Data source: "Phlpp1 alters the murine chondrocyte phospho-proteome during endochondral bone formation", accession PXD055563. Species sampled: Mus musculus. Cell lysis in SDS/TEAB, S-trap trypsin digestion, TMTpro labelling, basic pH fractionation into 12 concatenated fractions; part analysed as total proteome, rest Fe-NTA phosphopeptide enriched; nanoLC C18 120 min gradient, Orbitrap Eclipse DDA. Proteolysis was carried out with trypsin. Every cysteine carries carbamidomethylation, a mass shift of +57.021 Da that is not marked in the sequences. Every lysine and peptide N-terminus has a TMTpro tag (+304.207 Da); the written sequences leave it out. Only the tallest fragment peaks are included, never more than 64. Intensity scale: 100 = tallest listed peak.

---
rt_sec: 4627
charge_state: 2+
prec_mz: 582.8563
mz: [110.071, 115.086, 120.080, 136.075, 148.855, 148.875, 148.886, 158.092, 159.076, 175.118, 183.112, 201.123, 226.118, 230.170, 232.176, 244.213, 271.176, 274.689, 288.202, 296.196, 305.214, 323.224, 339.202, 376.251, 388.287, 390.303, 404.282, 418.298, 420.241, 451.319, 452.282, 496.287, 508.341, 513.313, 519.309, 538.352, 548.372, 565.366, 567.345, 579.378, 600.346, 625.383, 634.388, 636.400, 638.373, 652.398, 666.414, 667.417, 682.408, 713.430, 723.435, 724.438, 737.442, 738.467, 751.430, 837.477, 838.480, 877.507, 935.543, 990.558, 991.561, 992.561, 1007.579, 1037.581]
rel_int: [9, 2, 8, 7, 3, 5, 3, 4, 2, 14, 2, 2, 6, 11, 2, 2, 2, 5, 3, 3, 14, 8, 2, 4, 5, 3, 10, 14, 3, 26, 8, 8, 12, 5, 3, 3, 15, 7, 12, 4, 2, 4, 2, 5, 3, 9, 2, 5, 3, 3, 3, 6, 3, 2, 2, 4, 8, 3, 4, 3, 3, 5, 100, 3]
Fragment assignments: 175.118 y1 +R | 288.202 y2 +L | 513.313 y4 +PQ | 600.346 y5 +S | 713.430 y6 +I | 452.282 b1 +F | 565.366 b2 +I | 652.398 b3 +S | 877.507 b5 +PQ | 158.092 y1-NH3 | 271.176 y2-NH3 | 496.287 y4-NH3 | 634.388 b3-H2O | 120.080 immonium F | 305.214 tag ion
Peptide call: FISPQLR, probable
Modifications: only the fixed ones
Elemental formula: C48[13C]7H90N12[15N]2O13
Monoisotopic mass: 1163.6987 Da
Mass error: -0.6 ppm
Protein: Anthrax toxin receptor 1 (Antxr1, Q9CZ52)
Position in protein: 71-77
Protein's organism: Mus musculus
Precursor neutral mass: 1163.698 Da
Order taken from the database: P4-Q5
Likely also present: VYVGNLGTGAGK, 3+, precursor 582.01. Ions: 451.319 y1 | 508.341 y2 | 567.345 b2 | 579.378 y3 | 636.400 y4 | 666.414 b3 | 723.435 b4 | 737.442 y5 | 837.477 b5 | 1007.579 b7